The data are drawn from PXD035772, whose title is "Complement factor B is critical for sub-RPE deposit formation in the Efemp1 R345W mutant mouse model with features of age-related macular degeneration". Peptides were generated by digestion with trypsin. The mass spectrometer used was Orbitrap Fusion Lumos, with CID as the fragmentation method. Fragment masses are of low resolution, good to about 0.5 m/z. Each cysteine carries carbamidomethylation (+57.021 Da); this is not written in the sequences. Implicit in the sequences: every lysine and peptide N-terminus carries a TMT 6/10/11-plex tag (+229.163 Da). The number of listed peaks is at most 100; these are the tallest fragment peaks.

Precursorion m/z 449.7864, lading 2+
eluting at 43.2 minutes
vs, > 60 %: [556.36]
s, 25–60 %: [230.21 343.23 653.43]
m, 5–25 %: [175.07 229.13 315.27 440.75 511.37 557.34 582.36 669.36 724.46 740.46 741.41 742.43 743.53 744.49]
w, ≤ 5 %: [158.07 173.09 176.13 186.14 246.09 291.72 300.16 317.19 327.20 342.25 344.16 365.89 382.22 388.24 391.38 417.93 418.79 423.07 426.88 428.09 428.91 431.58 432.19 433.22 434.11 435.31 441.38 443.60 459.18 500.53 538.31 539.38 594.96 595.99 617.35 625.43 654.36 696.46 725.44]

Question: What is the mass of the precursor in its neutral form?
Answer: The expression (m/z − 1.00728) × 2 evaluates to 897.558 Da.

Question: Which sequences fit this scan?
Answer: LPAAAAR
Match confidence: 99%

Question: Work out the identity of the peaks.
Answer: 175.07 [y1 +R] | 230.21 [y5^2] | 556.36 [y6 +P] | 343.23 [b1 +L] | 511.37 [b3 +PA] | 582.36 [b4 +A] | 653.43 [b5 +A] | 724.46 [b6 +A] | 158.07 [y1-NH3] | 229.13 [y2-NH3] | 300.16 [y3-NH3] | 315.27 [a1] | 440.75 [parent-H2O^2] | 557.34 [y6 M+1] | 654.36 [b5 M+1] | 725.44 [b6 M+1]

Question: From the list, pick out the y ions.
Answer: y1, y5 and y6.

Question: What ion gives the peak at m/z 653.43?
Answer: At m/z 653.43: b5, corresponding to the first 5 residues (LPAAA), charge 1+.